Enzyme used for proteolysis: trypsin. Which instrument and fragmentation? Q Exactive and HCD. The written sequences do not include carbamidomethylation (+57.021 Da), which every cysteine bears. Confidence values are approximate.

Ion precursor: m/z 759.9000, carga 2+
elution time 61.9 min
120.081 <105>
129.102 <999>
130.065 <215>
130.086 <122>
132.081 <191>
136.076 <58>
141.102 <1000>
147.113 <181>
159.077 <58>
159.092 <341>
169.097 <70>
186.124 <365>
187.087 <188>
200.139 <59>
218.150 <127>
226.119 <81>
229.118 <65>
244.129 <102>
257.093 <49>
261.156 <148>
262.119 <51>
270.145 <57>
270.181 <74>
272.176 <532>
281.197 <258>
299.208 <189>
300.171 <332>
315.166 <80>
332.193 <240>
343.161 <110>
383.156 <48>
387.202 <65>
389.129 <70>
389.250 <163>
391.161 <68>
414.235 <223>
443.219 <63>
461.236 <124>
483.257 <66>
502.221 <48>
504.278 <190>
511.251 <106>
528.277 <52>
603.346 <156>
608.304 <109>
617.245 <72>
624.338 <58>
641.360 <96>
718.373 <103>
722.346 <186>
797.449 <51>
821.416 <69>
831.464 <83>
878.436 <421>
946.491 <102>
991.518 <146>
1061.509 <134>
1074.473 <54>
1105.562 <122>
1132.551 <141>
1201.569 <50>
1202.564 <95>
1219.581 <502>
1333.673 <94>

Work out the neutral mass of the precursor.
By the relation M = (m/z − 1.00728) × 2, M is 1517.785 Da.

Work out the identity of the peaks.
y1 +K at 147.113 | y2 +A at 218.150 | y3 +N at 332.193 | y4 +E at 461.236 | y5 +F at 608.304 | y6 +N at 722.346 | y7 +V at 821.416 | y8 +G at 878.436 | y9 +L at 991.518 | y10 +N at 1105.562 | y12 +LD at 1333.673 | b2 +GK at 186.124 | b3 +L at 299.208 | b4 +D at 414.235 | b5 +N at 528.277 | b6 +L at 641.360 | b8 +GV at 797.449 | y1-H2O at 129.102 | y1-NH3 at 130.086 | y2-H2O at 200.139 | y3-NH3 at 315.166 | b2-NH3 at 169.097 | b3-H2O at 281.197 | b5-NH3 at 511.251 | b6-NH3 at 624.338 | LGV internal at 270.181 | LDN internal at 343.161 | NFE internal at 391.161 | immonium F at 120.081

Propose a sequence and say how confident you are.
GKLDNLGVNFENAK
Confidence in the match: 0.99
Close rivals: none in contention
Apparently also in the isolation window: IWSADDLDVDKNK (2+), giving y2 at 261.156 | b2 at 300.171 | b3 at 387.202 | y3 at 389.250 | y4 at 504.278 | y5 at 603.346 | y6 at 718.373 | y9 at 1061.509 | y10 at 1132.551 | y11 at 1219.581